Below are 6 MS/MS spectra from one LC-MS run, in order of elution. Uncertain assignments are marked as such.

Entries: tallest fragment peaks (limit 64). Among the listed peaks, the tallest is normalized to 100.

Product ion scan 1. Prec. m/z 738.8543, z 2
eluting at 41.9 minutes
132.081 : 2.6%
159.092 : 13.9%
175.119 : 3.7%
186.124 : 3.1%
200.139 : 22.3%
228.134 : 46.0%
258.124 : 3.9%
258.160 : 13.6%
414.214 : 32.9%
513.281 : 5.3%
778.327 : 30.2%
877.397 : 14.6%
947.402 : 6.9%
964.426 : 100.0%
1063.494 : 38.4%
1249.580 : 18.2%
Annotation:
y1: 175.119
y6: 778.327
y7: 877.397
y8: 964.426
y9: 1063.494
y10: 1249.580
b2: 228.134
b3: 414.214
b4: 513.281
y8-NH3: 947.402
a2: 200.139
int(AW): 258.124
imm(W): 159.092
Best hit: K(+27.99)AWVSVTNNC(+57.02)NR
Assignment confidence: likely, 80%
Runners-up: (+27.99)-KAWVSVTNNC(+57.02)NR - long shot, 10%
The fragments leave the site open.

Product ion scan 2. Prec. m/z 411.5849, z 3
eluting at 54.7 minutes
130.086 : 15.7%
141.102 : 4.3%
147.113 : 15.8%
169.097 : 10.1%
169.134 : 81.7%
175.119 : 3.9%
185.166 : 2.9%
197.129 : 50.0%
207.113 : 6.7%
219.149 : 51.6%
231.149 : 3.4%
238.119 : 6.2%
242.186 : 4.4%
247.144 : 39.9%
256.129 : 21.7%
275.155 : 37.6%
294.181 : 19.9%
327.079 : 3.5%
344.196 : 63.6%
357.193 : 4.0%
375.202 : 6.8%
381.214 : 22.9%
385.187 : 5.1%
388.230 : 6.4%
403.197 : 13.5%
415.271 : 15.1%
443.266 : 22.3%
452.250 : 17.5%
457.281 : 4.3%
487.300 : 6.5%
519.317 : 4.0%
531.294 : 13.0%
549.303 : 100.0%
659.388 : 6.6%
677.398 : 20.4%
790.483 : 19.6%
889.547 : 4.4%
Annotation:
y1: 147.113
y2: 294.181
y3: 381.214
y4: 452.250
y5: 549.303
y5++: 275.155
y6: 677.398
y7: 790.483
y8: 889.547
b2: 197.129
b3: 344.196
b4: 443.266
y1-NH3: 130.086
y5-H2O: 531.294
y6-H2O: 659.388
a2: 169.134
a4: 415.271
int(PA-CO): 141.102
int(PA): 169.097
int(VF-CO): 219.149
int(PAS-H2O): 238.119
int(LK): 242.186
int(VF): 247.144
int(PAS): 256.129
int(PASF): 403.197
Best hit: PVFVLKPASFK
Assignment confidence: near certain, 99%
Runners-up: n/a

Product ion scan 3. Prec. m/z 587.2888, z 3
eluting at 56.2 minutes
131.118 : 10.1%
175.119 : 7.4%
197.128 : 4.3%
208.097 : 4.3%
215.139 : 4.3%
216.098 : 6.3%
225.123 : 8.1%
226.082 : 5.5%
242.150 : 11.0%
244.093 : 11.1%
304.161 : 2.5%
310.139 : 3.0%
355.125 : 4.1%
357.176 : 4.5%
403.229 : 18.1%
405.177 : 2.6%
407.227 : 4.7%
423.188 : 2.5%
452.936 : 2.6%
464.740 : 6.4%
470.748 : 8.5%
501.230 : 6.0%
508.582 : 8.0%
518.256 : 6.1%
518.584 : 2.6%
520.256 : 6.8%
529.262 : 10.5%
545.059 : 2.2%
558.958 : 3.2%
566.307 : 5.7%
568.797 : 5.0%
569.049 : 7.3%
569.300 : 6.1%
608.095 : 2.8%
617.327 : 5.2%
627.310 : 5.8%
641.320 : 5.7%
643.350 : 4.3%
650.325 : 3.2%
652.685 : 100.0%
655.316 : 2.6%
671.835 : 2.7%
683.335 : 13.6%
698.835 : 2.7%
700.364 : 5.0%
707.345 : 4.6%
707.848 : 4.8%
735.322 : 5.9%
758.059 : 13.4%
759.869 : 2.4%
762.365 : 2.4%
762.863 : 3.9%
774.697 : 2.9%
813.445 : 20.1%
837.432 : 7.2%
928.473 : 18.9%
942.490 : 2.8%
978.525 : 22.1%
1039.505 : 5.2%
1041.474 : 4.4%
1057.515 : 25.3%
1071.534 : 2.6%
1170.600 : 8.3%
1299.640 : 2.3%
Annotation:
y1: 175.119
y2: 304.161
y3: 403.229
y4: 518.256
y5: 617.327
b2: 242.150
y4-NH3: 501.230
b2-NH3: 225.123
Best hit: LQNEIEDLM(+57.02)VDVER
Assignment confidence: long shot, 15%
Runners-up: LQNEIE(+57.02)DLMVDVER - long shot, 10%; LQNE(+57.02)IEDLMVDVER - long shot, 5%; LQNEIED(+57.02)LMVDVER - long shot, 5%; another sequence or form - likely, 65%
The fragments leave the site open.

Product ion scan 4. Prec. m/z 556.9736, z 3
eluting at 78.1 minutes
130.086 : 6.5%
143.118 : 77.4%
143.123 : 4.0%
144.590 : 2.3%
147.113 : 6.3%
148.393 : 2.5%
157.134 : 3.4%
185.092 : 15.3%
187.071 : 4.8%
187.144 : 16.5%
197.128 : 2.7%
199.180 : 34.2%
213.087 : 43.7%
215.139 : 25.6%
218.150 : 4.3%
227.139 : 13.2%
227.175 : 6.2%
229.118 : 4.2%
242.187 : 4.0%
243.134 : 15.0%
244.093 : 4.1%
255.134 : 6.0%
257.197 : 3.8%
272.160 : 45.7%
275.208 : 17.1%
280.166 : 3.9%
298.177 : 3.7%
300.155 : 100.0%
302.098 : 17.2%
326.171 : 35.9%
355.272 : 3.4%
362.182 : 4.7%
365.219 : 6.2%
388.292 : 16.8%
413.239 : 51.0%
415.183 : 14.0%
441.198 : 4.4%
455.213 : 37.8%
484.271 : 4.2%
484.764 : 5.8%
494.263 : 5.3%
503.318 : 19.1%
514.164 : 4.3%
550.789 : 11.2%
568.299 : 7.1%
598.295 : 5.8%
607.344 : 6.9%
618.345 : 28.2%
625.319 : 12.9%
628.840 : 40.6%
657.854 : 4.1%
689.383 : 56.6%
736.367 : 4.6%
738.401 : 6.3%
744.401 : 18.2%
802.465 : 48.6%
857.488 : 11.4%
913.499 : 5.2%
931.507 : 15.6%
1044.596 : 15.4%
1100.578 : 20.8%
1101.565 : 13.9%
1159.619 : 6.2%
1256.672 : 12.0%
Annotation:
y1: 147.113
y2: 275.208
y3: 388.292
y4: 503.318
y5: 618.345
y6: 689.383
y7: 802.465
y8: 931.507
y9: 1044.596
y10: 1159.619
y11: 1256.672
y11++: 628.840
b2: 300.155
b3: 413.239
b5: 625.319
b6: 738.401
y1-NH3: 130.086
y2-H2O: 257.197
y8-H2O: 913.499
a1: 143.118
a2: 272.160
int(PD-CO): 185.092
int(AD): 187.071
int(PD): 213.087
int(EI-CO): 215.139
int(DL): 229.118
int(LK): 242.187
int(EI): 243.134
int(ADD): 302.098
int(IPD): 326.171
int(LADD): 415.183
int(EIPD): 455.213
int(PDLEL): 568.299
Best hit: (+57.02)-LEIPDLELADDLKK
Assignment confidence: likely, 75%
Runners-up: another sequence or form - long shot, 25%

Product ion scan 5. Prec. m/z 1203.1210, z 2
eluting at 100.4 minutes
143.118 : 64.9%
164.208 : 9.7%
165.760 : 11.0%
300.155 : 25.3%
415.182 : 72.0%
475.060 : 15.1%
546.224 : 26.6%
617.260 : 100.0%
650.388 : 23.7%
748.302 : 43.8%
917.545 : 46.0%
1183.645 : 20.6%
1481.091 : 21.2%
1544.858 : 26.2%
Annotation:
y5: 650.388
y8: 917.545
y10: 1183.645
y13: 1544.858
b2: 300.155
b3: 415.182
b4: 546.224
b5: 617.260
b6: 748.302
a1: 143.118
Best hit: (+57.02)-IEDMAMLTFLHEPAVLYNLK
Assignment confidence: toss-up, 40%
Runners-up: another sequence or form - toss-up, 60%

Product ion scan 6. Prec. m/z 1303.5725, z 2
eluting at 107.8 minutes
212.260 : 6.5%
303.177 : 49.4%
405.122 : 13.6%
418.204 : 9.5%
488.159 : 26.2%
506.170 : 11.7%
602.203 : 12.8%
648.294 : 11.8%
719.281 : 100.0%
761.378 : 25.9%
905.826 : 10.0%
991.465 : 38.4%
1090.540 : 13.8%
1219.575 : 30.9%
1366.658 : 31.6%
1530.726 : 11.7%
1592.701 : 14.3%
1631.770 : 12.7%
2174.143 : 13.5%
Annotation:
y2: 303.177
y3: 418.204
y5: 648.294
y6: 761.378
y8: 991.465
y9: 1090.540
y10: 1219.575
y11: 1366.658
b3: 405.122
b4: 506.170
b6: 719.281
b4-H2O: 488.159
b5-H2O: 602.203
Best hit: C(+57.02)N(-17.03)FTNVQETYFEVTELTEDQR
Assignment confidence: likely, 70%
Runners-up: another sequence or form - long shot, 30%

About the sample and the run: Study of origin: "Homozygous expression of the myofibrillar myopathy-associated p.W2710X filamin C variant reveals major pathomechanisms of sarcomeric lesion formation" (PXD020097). Sampled organism(s): Mus musculus. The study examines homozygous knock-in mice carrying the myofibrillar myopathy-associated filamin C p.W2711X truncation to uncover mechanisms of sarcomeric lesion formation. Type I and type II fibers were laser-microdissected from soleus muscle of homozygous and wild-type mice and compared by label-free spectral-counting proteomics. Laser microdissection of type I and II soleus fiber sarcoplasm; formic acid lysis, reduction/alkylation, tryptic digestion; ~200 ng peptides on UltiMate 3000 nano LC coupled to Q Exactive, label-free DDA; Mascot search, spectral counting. Conditions of this sample: material: soleus muscle fiber sarcoplasm, laser-microdissected; extract: tryptic digest. The enzyme used for digestion was trypsin. The peptides were measured on Q Exactive.